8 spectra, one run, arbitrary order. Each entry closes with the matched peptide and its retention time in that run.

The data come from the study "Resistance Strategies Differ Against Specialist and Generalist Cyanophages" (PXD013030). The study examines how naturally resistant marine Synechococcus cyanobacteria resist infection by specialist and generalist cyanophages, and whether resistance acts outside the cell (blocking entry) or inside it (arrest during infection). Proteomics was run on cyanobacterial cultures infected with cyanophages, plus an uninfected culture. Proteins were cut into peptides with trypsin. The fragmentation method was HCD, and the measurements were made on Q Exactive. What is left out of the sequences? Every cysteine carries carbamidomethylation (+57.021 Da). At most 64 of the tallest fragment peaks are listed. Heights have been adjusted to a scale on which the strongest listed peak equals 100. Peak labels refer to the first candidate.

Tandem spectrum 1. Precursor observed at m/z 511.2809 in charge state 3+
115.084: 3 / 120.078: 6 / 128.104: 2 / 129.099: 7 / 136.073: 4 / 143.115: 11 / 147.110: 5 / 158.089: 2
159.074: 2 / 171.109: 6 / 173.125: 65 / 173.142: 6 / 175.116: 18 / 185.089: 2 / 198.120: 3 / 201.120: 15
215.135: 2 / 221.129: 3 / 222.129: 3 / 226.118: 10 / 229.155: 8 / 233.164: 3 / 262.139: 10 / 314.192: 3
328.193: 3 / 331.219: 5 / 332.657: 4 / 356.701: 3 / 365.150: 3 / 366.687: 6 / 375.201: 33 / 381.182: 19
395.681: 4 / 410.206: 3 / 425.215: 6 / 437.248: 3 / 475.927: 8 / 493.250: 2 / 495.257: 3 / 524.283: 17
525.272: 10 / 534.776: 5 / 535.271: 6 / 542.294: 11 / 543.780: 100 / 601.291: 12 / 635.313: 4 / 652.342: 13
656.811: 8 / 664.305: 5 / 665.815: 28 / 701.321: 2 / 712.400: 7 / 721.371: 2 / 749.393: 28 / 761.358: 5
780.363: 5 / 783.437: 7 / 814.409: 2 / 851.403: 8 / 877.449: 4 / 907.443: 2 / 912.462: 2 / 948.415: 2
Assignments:
internal-PQ: 226.118
b6^2: 328.193
b7^2: 356.701
y6-NH3^2: 366.687
y6^2: 375.201
y3: 425.215
y4: 524.283
b5-NH3: 525.272
b5: 542.294
y5-NH3: 635.313
y5: 652.342
b7: 712.400
y6: 749.393
b8: 783.437
y8: 877.449
Match: KVEANIGAPQVSYR (prob. 99%)
Elution time: 104.8 minutes

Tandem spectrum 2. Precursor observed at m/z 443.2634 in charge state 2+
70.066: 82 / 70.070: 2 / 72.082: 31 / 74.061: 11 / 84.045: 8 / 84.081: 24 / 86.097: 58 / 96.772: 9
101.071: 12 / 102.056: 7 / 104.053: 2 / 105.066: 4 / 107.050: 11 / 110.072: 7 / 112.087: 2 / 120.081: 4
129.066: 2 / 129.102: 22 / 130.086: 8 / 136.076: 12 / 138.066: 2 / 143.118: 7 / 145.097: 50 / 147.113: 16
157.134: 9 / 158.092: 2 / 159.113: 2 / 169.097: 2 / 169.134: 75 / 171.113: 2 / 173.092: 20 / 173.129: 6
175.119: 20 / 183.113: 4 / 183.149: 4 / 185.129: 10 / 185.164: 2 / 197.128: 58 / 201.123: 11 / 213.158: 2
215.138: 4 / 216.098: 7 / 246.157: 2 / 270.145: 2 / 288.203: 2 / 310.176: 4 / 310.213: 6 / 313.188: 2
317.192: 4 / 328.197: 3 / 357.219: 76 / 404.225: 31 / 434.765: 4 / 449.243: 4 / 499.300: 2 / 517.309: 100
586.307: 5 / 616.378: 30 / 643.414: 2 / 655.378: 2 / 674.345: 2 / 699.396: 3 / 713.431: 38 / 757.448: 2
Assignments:
immonium P: 70.066
immonium V: 72.082
a1: 74.061
immonium L/I: 86.097
immonium R-NH3: 112.087
a2: 145.097
y1-NH3: 158.092
internal-AP: 169.097
internal-PV-CO: 169.134
b2: 173.092
internal-LS-CO: 173.129
y1: 175.119
internal-LS-H2O: 183.113
internal-VL-CO: 185.164
internal-PV: 197.128
internal-LS: 201.123
internal-VL: 213.158
y2: 246.157
b3: 270.145
internal-PVL: 310.213
y3: 317.192
y7^2: 357.219
y4: 404.225
y5-H2O: 499.300
y5: 517.309
y6: 616.378
y7: 713.431
Match: TAPVLSAAR (prob. 99%)
Elution time: 80.5 minutes

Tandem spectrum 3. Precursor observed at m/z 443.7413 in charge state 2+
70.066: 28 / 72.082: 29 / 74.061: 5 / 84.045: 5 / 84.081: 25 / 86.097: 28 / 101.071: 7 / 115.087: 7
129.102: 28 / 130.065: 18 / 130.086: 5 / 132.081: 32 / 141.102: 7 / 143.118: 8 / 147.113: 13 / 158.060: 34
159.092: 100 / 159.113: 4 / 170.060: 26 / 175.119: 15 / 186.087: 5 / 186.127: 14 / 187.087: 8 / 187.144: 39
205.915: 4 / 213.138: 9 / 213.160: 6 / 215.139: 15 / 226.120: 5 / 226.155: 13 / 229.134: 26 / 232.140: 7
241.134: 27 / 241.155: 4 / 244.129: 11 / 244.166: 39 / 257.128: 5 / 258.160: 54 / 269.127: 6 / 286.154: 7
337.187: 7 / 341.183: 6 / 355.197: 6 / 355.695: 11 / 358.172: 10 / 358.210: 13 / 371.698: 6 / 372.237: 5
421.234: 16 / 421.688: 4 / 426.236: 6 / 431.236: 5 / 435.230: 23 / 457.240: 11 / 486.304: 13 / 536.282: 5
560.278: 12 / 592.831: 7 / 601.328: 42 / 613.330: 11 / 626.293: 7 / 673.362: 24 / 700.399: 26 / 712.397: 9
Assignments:
immonium P: 70.066
immonium V: 72.082
immonium K-NH3: 84.081
y1-H2O: 129.102
y1-NH3: 130.086
y1: 147.113
immonium W: 159.092
y2-H2O: 226.155
y2: 244.166
a2: 258.160
b2: 286.154
y3-NH3: 341.183
internal-DKN: 358.172
y3: 358.210
precursor-NH3^2: 435.230
internal-VDKN: 457.240
y4: 486.304
y5: 601.328
b5-NH3: 626.293
y6: 700.399
Match: WVDKNPK (prob. 99%)
Elution time: 67.4 minutes

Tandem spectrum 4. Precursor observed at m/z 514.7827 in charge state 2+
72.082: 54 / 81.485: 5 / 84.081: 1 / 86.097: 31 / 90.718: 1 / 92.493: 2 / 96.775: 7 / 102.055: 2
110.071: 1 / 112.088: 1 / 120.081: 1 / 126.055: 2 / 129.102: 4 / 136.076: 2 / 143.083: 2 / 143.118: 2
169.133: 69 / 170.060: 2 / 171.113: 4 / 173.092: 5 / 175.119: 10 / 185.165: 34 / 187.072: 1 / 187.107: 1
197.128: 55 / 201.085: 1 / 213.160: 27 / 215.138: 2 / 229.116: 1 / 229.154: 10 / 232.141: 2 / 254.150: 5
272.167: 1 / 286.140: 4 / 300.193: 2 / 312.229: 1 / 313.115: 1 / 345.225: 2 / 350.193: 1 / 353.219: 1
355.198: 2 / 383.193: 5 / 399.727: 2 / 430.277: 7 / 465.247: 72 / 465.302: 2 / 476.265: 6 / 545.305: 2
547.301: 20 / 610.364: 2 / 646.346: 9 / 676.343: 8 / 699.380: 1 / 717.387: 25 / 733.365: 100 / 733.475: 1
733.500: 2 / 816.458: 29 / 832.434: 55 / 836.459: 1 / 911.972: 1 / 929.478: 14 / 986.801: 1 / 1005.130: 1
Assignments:
immonium V: 72.082
immonium L/I: 86.097
immonium E: 102.055
immonium R-NH3: 112.088
internal-LG-CO: 143.118
a2: 169.133
internal-LG: 171.113
internal-EA-CO: 173.092
y1: 175.119
internal-GE: 187.072
b2: 197.128
internal-EA: 201.085
y2: 232.141
internal-PVG: 254.150
internal-VGE: 286.140
y3: 345.225
b4: 353.219
internal-PVGE: 383.193
y9^2: 465.247
y4: 476.265
y5: 547.301
y6: 676.343
y7: 733.365
y8: 832.434
y9: 929.478
Match: VPVGEAMLGR (prob. 99%)
Elution time: 121.2 minutes

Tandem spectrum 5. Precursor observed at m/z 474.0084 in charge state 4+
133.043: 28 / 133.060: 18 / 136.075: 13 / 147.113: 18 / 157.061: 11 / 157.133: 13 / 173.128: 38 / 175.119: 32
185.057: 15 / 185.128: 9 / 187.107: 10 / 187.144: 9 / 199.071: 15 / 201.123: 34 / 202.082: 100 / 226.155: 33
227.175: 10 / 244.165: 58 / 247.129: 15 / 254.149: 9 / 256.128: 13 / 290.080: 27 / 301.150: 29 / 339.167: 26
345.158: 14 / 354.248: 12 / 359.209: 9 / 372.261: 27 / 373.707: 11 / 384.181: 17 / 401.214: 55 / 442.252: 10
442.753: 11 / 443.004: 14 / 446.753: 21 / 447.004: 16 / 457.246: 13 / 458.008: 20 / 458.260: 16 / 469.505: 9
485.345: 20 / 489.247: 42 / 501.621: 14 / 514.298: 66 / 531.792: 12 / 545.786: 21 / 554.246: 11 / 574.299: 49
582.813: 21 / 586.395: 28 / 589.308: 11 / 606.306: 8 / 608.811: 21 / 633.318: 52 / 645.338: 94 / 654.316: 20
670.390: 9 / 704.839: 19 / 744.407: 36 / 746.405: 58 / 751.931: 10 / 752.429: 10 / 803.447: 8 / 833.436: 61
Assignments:
immonium C(cam): 133.043
immonium Y: 136.075
y1: 147.113
b2-CH4SO: 199.071
y2-H2O: 226.155
y2: 244.165
y3-H2O: 354.248
y3: 372.261
b6^2: 384.181
precursor-CH4SO^4: 458.008
precursor-CH4SO^4 M+1: 458.260
precursor-H2O^4: 469.505
y4: 485.345
b8^2: 489.247
y13^3: 501.621
b9^2: 545.786
b10^2: 574.299
y5: 586.395
b11^2: 654.316
y12^2: 670.390
b12^2: 704.839
y13^2: 751.931
y13^2 M+1: 752.429
y7: 803.447
Match: M[Oxidation]N[Deamidated]KYGRPLLGCTIKPK (prob. 98%)
Elution time: 95.0 minutes

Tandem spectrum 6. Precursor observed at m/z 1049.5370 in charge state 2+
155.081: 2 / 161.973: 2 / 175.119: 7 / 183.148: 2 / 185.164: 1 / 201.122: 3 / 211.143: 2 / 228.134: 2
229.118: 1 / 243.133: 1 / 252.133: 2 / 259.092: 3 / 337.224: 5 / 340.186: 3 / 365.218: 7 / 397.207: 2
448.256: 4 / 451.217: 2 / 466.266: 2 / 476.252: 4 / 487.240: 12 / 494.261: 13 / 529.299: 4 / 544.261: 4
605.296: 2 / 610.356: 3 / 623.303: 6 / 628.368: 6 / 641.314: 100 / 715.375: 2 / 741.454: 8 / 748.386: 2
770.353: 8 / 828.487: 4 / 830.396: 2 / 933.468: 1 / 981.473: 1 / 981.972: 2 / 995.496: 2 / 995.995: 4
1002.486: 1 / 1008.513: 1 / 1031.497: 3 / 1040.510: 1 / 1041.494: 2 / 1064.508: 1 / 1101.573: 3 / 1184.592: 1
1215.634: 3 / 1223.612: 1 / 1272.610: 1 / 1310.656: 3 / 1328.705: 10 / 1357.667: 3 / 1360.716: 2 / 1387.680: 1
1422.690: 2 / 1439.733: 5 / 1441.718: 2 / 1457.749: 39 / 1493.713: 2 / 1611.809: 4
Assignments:
internal-PG: 155.081
internal-PL-CO: 183.148
internal-LS: 201.122
internal-PL: 211.143
internal-NI: 228.134
internal-IE: 243.133
internal-PGP: 252.133
y2-H2O: 259.092
internal-IEP: 340.186
internal-PGPL: 365.218
internal-IEPG: 397.207
y4: 487.240
internal-PGPLE: 494.261
b5: 529.299
y5: 544.261
b6-H2O: 610.356
y6-H2O: 623.303
b6: 628.368
y6: 641.314
b7: 741.454
y7: 770.353
b8: 828.487
precursor-H2O^2: 1040.510
b11: 1101.573
b12: 1215.634
b13: 1328.705
b14-H2O: 1439.733
b14: 1457.749
b16: 1611.809
Match: AKDTIVLSSGENIEPGPLEE (prob. 99%)
Elution time: 160.9 minutes

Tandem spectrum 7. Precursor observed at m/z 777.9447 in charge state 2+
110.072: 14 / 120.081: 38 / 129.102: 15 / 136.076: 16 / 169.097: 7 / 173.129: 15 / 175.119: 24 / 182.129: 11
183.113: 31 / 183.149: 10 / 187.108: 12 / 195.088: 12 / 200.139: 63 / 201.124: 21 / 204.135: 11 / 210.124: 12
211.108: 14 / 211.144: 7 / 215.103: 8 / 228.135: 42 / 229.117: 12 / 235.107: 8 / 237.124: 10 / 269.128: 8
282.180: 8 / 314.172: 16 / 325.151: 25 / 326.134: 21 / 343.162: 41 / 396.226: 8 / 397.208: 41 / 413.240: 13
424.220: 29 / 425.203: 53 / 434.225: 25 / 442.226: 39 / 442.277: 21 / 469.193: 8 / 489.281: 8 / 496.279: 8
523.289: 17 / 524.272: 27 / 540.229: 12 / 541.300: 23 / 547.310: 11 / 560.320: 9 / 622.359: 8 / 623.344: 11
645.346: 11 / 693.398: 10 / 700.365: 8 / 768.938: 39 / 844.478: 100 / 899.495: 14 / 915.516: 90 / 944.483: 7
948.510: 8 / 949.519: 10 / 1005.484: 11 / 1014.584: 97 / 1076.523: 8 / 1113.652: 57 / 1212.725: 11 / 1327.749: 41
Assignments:
y1-H2O: 129.102
internal-AP: 169.097
internal-SL-CO: 173.129
internal-SL-H2O: 183.113
y2-NH3: 187.108
internal-SL: 201.124
y2: 204.135
internal-VE-H2O: 211.108
internal-VE: 229.117
b3-H2O: 325.151
b3-NH3: 326.134
b3: 343.162
b4-H2O: 424.220
b4-NH3: 425.203
y4: 434.225
b4: 442.226
b5-H2O: 523.289
b5-NH3: 524.272
b5: 541.300
y5: 547.310
b6-H2O: 622.359
b6-NH3: 623.344
b7-H2O: 693.398
precursor-H2O^2: 768.938
y8: 844.478
y9: 915.516
y10: 1014.584
y11: 1113.652
y12: 1212.725
Match: NVEVVVAPSLLTEGK (prob. 99%)
Elution time: 170.0 minutes

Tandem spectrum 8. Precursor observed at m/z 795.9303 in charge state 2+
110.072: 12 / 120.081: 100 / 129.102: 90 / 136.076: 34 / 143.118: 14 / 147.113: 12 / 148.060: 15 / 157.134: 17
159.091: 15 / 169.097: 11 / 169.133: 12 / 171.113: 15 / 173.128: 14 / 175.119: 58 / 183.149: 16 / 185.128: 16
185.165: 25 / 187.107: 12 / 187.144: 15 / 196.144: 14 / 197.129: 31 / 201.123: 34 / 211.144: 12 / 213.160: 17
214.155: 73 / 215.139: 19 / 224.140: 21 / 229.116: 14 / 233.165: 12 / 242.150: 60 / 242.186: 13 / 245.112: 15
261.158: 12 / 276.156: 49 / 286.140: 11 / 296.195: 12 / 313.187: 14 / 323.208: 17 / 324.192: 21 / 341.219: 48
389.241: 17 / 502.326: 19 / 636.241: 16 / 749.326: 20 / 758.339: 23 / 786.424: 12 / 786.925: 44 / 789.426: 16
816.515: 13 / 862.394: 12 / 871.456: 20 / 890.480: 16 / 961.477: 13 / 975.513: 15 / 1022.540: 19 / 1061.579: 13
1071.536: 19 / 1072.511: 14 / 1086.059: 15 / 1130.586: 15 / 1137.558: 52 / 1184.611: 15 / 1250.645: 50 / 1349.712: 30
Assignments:
immonium F: 120.081
y1: 148.060
internal-LV-CO: 185.165
internal-ID-CO: 201.123
internal-LV: 213.160
a2: 214.155
b2-H2O: 224.140
internal-ID: 229.116
b2: 242.150
internal-LK: 242.186
y2: 276.156
b3-H2O: 323.208
b3-NH3: 324.192
b3: 341.219
y3: 389.241
y4: 502.326
precursor-H2O^2: 786.925
y8: 1022.540
b9-H2O: 1071.536
b9-NH3: 1072.511
y9: 1137.558
b10-H2O: 1184.611
y10: 1250.645
y11: 1349.712
Match: QLVIDCFNVLLKE (prob. 99%)
Elution time: 216.8 minutes